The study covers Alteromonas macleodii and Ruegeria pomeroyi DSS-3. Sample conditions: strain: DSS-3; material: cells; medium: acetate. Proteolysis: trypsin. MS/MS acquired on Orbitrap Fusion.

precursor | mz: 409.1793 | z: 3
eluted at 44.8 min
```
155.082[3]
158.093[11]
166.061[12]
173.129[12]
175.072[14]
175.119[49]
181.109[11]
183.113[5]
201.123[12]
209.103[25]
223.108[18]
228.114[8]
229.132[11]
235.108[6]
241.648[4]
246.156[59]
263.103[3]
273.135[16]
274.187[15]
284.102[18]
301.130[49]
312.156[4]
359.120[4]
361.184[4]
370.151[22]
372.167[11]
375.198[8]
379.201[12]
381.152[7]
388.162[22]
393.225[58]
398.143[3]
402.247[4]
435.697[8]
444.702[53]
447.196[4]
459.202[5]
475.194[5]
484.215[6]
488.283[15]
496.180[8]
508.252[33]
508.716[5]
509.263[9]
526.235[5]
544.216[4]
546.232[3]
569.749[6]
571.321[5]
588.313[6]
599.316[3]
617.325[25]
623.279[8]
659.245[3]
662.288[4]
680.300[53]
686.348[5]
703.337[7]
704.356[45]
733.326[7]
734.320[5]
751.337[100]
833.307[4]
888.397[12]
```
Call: SSYHAGDDFAR
How sure: 0.99
Alternatives: n/a
PTMs: none | Chemical formula: C52H72N16O19 | Monoisotopic mass: 1224.5160 Da | Precursor error: +0.1 ppm | Share of listed intensity explained: 70% | Cleavages seen: 10 of 10 | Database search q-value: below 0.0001 | Protein match: Lipoyl synthase (lipA, Q5LRM3) | Location: 294-304 | Protein's organism: Ruegeria pomeroyi | Neutral mass: 1224.516 Da | Residues whose order the peaks leave open: none
Peak labels: 158.093 -> y1-NH3, 175.072 -> b2, 175.119 -> y1, 181.109 -> int. HA-CO, 209.103 -> int. HA, 229.132 -> y2-NH3, 235.108 -> int. DF-CO, 246.156 -> y2, 263.103 -> int. DF, 273.135 -> int. YH-CO, 301.130 -> int. YH, 359.120 -> int. AGDD, 370.151 -> int. SYH-H2O, 372.167 -> int. YHA, 381.152 -> int. HAGD, 388.162 -> int. SYH, 393.225 -> y3, 435.697 -> y8-H2O^2, 444.702 -> y8^2, 447.196 -> a4, 459.202 -> int. SYHA, 475.194 -> b4, 508.252 -> y4, 526.235 -> y9^2, 546.232 -> b5, 569.749 -> y10^2, 623.279 -> y5, 662.288 -> y6-H2O, 680.300 -> y6, 733.326 -> y7-H2O, 751.337 -> y7, 833.307 -> b8, 888.397 -> y8